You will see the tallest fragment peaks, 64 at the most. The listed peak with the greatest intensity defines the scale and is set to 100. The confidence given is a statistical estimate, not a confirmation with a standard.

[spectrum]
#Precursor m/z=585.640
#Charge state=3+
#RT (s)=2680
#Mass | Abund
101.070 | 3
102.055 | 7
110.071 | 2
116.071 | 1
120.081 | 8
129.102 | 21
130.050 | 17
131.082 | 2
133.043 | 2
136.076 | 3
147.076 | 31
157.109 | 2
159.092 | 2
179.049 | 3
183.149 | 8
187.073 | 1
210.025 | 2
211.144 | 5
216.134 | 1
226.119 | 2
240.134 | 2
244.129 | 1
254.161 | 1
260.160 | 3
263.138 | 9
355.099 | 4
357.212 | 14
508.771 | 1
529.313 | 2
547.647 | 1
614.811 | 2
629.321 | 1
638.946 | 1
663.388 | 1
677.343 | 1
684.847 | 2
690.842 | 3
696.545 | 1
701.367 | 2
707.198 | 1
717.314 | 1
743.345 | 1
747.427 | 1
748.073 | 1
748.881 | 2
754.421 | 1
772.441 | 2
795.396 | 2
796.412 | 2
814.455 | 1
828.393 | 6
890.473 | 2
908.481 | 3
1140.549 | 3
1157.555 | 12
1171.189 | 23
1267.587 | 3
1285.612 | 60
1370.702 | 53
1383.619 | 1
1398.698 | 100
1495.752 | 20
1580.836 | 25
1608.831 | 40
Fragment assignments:
- 101.070: Imm-Q
- 102.055: Imm-E
- 130.050: y1-NH3
- 147.076: y1
- 183.149: internal LP-CO
- 211.144: internal LP
- 254.161: b2
- 260.160: y2
- 357.212: y3
- 690.842: b13-H2O 2+
- 796.412: b15-NH3 2+
- 828.393: b7
- 1157.555: b10
- 1285.612: b12
- 1370.702: a13
- 1398.698: b13
- 1495.752: b14
- 1580.836: a15
- 1608.831: b15
What it could be:
  RPSSREDSLEAGLPLQ (99%)
Modified residues: none | Share of listed intensity explained: 75% | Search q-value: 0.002 | Protein match: Chromogranin-A (CHGA, P10645) | Position in protein: 395-410 | Organism: Homo sapiens | Measured neutral mass: 1753.898 Da

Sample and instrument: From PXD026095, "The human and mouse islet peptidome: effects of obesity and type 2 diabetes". The study's record names Homo sapiens and Mus musculus. No digest: the peptides were measured without adding a protease. Instrument of acquisition: Q Exactive.